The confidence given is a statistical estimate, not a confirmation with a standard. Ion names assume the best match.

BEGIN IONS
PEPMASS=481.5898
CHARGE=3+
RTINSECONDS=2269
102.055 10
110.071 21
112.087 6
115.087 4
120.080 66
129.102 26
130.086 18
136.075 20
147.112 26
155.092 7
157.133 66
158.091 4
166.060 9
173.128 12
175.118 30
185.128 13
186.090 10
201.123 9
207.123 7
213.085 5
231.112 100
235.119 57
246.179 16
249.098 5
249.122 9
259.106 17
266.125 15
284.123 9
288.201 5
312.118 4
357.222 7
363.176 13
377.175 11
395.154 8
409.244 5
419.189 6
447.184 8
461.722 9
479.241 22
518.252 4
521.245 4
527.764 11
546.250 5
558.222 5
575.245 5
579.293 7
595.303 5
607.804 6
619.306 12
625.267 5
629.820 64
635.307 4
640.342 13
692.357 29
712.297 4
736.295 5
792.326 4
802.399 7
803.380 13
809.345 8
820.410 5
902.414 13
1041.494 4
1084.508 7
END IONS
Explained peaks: 175.118 = y1, 377.175 = y3, 619.306 = y5, 902.414 = y8, 579.293 = y10^2+, 629.820 = y11^2+, 185.128 = b2, 158.091 = y1-NH3, 1041.494 = y9-NH3, 521.245 = y9-NH3^2+, 157.133 = a2, 284.123 = internal PAD, 357.222 = internal TVR, 102.055 = Imm-E, 112.087 = Imm-R-NH3
Matches:
* AITVRPADLESDR | 0.99
PTMs: none; Elemental formula: C60H103N19O22; Calculated monoisotopic mass: 1441.7525 Da; Mass error: -3.4 ppm; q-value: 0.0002; From protein: N-acetyltransferase domain-containing protein (NITMOv2_3388, A0A0K2GFN9)

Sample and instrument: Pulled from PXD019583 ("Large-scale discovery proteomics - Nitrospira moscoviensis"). Sample origin: Nitrospira moscoviensis. Sample conditions: run type: fraction series; strain: M-1; genome: NZ_CP011801.1; material: cells; medium: NOB mineral salts medium with nitrite; setting: membrane bioreactor, steady state; extract: soluble protein fraction, high pH reversed-phase fractionated; fraction: high pH fraction 2. Digestion protease: trypsin. Instrument for these spectra: Q Exactive.